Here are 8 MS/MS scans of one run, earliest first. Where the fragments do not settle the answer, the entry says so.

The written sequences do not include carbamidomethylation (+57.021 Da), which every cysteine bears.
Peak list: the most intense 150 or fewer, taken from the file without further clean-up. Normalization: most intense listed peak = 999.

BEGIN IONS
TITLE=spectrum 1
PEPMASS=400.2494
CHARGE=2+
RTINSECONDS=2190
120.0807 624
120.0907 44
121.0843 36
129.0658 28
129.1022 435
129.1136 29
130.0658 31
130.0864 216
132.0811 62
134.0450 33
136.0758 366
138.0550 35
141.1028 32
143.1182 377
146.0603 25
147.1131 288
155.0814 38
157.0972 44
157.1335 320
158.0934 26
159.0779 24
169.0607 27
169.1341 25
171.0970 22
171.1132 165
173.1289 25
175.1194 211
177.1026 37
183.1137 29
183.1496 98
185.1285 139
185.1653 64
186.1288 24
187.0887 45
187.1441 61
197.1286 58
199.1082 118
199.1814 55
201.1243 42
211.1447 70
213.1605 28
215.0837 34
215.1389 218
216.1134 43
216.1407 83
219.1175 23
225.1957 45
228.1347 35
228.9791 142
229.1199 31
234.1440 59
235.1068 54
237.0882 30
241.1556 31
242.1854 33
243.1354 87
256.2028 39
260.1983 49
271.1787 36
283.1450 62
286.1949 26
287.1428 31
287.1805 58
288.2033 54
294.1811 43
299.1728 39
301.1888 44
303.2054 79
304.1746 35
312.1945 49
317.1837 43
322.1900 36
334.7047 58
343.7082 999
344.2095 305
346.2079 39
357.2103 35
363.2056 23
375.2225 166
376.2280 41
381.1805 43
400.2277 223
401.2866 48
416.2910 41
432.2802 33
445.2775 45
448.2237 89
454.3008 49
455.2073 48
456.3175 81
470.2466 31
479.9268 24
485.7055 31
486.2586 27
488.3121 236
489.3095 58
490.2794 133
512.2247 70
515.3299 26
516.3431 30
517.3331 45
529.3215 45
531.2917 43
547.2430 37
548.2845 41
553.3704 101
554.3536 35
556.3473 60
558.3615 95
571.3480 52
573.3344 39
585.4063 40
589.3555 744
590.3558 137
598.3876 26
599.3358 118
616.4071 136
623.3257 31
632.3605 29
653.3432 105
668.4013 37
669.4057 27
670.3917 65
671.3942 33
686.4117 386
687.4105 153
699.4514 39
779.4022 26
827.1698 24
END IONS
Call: unassigned

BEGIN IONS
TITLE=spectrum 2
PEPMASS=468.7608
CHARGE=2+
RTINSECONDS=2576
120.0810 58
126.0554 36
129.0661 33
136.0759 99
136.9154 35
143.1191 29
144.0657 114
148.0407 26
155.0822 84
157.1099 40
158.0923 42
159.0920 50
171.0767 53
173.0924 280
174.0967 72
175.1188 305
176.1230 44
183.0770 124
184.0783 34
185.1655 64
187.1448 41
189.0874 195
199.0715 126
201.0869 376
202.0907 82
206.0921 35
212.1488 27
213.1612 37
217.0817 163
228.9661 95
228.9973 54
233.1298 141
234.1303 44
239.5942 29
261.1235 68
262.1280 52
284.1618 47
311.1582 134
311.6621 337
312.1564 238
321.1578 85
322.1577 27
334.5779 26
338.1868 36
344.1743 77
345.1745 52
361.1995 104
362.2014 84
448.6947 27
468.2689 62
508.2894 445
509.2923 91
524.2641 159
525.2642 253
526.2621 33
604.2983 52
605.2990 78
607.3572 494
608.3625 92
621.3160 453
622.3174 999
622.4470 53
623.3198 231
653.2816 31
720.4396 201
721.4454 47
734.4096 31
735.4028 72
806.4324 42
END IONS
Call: DTLVGIYR - probable
Monoisotopic mass: 935.5076 Da
Error: -0.6 ppm
Matched intensity: 33%
Peak annotations: Y immonium (136.0759) | y1-H2O (157.1099) | y1-NH3 (158.0923) | y1 (175.1188) | y1 isotope (176.1230) | a2 (189.0874) | b2-H2O (199.0715) | b2 (217.0817) | b3-H2O (312.1564) | y2-NH3 (321.1578) | y2-NH3 isotope (322.1577) | y4 (508.2894) | y4 isotope (509.2923) | y5 (607.3572) | y5 isotope (608.3625) | y6 (720.4396) | y6 isotope (721.4454)

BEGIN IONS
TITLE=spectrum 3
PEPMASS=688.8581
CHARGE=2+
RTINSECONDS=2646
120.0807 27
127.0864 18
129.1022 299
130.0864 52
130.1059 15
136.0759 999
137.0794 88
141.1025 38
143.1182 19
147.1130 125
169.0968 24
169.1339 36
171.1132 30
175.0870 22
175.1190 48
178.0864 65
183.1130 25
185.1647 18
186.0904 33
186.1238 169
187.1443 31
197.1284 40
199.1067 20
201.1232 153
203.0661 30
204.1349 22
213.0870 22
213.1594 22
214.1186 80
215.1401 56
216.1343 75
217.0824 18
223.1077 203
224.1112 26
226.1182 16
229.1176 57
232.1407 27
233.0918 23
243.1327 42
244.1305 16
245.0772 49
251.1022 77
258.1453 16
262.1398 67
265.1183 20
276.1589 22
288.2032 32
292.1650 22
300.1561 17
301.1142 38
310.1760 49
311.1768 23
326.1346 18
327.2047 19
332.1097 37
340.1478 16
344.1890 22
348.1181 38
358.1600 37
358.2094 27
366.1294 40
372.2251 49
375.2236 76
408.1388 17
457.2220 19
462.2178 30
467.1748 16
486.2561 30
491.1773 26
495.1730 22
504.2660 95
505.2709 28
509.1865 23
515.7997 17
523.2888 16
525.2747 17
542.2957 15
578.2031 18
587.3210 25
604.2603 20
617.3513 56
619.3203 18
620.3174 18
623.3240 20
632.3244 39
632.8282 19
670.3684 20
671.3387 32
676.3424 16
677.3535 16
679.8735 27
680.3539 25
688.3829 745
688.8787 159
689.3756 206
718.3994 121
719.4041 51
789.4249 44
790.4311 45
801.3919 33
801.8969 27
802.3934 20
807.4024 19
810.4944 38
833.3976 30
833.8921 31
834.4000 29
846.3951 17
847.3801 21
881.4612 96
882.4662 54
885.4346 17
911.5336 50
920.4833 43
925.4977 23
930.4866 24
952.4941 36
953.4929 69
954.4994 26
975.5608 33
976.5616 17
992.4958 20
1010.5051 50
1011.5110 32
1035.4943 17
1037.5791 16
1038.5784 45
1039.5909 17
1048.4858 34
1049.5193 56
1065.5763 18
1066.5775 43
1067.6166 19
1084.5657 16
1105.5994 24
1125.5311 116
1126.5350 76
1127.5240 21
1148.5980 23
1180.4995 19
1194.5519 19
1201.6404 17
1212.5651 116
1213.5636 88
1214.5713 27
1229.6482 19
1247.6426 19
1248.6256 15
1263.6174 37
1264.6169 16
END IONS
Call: LDEVDM(+15.99)KILER - uncertain
Peak annotations: y1 (175.1190) | a2 (201.1232) | b2 (229.1176) | b3-H2O (340.1478) | b3 (358.1600) | b4 (457.2220) | y10 2+ (632.3244) | y10 2+ isotope (632.8282) | precursor-NH3 2+ (680.3539) | b7 (847.3801) | y7 (920.4833) | y9 (1148.5980) | y10 (1263.6174) | y10 isotope (1264.6169)

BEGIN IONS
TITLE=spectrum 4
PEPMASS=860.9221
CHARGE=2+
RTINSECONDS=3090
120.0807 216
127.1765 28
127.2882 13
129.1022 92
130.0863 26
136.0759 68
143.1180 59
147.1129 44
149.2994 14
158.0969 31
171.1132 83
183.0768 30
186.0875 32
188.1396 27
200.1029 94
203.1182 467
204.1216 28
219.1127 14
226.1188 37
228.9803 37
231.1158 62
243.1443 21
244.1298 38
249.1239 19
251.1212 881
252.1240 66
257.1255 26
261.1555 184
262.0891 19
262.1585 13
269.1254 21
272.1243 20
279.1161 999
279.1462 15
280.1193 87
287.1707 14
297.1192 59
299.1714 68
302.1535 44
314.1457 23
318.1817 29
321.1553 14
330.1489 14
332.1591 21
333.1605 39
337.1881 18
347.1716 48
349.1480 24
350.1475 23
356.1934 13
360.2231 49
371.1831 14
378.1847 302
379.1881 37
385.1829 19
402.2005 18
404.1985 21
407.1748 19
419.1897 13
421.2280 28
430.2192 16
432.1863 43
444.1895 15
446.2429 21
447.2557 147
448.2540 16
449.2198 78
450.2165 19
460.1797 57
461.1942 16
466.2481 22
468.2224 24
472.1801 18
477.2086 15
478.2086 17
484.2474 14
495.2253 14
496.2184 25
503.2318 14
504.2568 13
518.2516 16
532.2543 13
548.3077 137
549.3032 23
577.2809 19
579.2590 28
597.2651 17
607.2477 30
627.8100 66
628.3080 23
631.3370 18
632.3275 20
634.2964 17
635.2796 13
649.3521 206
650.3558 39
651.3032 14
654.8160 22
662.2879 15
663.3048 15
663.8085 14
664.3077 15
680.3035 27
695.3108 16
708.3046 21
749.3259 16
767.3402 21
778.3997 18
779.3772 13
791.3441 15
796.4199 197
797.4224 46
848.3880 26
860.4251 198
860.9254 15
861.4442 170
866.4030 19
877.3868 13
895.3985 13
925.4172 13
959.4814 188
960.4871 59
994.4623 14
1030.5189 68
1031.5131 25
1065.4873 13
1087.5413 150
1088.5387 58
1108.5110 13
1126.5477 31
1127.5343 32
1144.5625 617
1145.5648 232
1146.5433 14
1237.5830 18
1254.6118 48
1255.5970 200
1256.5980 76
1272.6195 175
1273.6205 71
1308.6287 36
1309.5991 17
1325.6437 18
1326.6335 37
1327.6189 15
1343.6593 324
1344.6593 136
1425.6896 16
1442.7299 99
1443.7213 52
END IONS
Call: unassigned

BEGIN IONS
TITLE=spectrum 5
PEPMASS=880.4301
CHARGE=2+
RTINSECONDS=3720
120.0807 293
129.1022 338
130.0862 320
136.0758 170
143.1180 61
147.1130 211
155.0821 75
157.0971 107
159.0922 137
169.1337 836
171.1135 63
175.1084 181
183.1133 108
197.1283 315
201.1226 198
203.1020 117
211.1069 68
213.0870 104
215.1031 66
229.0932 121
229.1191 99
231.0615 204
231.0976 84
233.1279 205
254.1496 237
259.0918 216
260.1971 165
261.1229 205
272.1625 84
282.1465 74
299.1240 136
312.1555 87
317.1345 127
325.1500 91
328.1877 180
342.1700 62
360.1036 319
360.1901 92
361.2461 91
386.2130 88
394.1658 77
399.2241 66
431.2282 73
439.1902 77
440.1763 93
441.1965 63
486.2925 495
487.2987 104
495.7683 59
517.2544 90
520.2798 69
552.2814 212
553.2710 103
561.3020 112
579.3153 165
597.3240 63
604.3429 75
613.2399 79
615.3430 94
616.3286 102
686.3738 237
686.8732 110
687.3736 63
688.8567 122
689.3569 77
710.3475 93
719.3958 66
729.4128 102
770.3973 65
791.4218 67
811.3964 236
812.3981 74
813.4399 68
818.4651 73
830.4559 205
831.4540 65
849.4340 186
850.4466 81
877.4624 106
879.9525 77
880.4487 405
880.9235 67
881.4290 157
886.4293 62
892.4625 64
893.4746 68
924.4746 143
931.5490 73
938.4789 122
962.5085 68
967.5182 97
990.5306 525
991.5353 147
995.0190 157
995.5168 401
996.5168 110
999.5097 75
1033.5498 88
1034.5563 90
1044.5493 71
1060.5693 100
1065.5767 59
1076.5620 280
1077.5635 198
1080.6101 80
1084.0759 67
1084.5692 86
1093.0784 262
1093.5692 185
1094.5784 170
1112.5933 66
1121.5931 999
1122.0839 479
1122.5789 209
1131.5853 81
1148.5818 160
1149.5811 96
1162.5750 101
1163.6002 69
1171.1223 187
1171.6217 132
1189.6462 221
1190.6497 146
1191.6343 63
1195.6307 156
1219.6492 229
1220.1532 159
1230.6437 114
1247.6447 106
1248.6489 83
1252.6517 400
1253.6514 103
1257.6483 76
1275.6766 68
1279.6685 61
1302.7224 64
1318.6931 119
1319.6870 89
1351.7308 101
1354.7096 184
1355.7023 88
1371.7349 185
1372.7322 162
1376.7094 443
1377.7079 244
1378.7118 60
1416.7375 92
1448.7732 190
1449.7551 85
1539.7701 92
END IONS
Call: EEFPYVAITGYTNAGK - probable
Monoisotopic mass: 1758.8465 Da
Error: -0.5 ppm
Matched intensity: 14%
Peak annotations: F immonium (120.0807) | y1-H2O (129.1022) | y1-NH3 (130.0862) | Y immonium (136.0758) | y1 (147.1130) | a2 (231.0976) | b2 (259.0918) | y7 (710.3475) | y8 (811.3964) | y8 isotope (812.3981) | y9 (924.4746) | y10 (995.5168) | y10 isotope (996.5168) | y12 (1257.6483) | y13 (1354.7096) | y13 isotope (1355.7023)

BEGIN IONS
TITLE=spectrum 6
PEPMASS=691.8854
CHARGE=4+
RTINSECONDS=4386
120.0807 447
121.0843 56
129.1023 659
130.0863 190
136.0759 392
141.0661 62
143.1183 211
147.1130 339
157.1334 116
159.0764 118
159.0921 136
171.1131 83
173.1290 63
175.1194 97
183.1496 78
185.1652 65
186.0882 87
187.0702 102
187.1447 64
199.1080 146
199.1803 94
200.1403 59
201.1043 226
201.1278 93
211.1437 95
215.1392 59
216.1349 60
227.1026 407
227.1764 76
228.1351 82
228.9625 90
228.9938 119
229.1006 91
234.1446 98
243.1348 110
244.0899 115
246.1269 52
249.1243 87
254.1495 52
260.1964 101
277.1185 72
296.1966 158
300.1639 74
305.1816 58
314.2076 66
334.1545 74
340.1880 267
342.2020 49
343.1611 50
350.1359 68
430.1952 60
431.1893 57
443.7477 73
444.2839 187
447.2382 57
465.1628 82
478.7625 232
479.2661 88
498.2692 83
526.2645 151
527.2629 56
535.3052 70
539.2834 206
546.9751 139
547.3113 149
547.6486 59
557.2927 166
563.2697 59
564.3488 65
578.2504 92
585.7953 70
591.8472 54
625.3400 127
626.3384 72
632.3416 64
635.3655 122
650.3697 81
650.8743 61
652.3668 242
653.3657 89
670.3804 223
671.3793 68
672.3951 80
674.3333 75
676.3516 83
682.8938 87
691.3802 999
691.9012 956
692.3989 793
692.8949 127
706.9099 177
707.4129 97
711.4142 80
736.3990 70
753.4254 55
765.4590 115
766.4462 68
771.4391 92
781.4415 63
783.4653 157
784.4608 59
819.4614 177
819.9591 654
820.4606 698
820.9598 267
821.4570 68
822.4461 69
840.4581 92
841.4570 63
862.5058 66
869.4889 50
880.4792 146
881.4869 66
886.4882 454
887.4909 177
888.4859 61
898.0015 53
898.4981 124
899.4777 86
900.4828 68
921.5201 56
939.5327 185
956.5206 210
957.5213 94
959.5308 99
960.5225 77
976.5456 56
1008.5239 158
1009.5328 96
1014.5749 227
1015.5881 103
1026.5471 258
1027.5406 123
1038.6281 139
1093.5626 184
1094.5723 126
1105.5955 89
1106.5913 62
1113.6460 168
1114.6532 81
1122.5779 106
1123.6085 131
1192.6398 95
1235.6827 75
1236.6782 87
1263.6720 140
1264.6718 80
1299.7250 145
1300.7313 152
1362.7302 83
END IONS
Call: unassigned
Several fragments fit a peptide of similar m/z: EGEKILIDAGVPEIWVKPLLEEASK, 4+, precursor 691.64. Ions: y1 (147.1130) | b2 (187.0702) | y2 (234.1446) | y3 (305.1816) | b5 (557.2927) | y5 (563.2697) | b6 (670.3804) | y6 (676.3516) | b7 (783.4653) | y8 (886.4882) | b10 (1026.5471) | y10 (1113.6460) | y11 (1299.7250)

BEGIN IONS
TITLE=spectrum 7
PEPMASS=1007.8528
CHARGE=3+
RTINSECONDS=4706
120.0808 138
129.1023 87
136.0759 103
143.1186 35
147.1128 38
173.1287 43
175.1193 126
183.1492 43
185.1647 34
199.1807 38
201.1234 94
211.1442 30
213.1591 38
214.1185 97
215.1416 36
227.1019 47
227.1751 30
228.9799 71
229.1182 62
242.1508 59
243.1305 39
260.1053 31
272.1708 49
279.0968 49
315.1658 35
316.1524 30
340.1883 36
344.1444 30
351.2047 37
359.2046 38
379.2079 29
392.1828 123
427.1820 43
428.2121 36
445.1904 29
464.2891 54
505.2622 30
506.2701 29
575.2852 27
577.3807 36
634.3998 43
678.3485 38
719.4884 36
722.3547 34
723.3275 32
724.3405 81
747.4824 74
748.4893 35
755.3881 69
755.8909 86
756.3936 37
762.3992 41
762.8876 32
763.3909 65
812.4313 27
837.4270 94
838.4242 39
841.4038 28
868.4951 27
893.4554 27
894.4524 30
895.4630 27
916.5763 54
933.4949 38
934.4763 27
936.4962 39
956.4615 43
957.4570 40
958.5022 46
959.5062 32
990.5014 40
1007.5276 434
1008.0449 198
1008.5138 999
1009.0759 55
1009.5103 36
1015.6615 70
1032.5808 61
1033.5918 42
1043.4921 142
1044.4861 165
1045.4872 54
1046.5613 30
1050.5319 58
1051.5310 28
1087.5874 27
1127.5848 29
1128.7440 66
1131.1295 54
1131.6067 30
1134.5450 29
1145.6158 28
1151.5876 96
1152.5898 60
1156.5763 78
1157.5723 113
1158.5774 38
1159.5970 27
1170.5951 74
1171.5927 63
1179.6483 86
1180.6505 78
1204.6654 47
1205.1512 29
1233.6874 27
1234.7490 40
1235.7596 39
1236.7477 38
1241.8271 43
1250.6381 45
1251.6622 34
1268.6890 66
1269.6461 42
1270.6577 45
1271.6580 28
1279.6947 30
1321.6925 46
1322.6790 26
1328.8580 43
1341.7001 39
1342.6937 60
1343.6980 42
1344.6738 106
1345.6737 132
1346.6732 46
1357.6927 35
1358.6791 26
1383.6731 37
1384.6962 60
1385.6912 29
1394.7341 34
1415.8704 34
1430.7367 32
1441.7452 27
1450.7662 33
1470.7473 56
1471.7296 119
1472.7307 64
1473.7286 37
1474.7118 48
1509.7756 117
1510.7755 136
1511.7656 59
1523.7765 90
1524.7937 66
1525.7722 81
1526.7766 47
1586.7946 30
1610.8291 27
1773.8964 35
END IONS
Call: KVLVVDDVSDTGETLEAVTNVISMFSPR - probable
Monoisotopic mass: 3020.5376 Da
Error: -0.3 ppm
Matched intensity: 11%
Peak annotations: F immonium (120.0808) | y1 (175.1193) | b2-NH3 (211.1442) | y2 (272.1708) | y3 (359.2046) | y6 (724.3405) | y7 (837.4270) | y7 isotope (838.4242) | y8 (936.4962) | y9 (1050.5319) | y9 isotope (1051.5310) | y10-NH3 (1134.5450) | y10 (1151.5876) | y10 isotope (1152.5898) | y11 (1250.6381) | y12 (1321.6925) | b13 (1357.6927)

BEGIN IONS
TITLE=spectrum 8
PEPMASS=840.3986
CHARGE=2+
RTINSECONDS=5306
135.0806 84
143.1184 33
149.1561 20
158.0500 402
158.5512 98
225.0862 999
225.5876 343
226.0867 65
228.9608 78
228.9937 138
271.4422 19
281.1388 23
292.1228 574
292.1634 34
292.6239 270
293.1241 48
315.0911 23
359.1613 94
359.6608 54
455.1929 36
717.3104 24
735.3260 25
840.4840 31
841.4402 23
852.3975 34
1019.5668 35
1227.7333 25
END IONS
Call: no confident match

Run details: Experimental condition: organism: Metallosphaera javensis; material: whole cells; treatment: none (host monoculture). For digestion, trypsin was used. The fragmentation method was HCD, and the measurements were made on Orbitrap Exploris 480.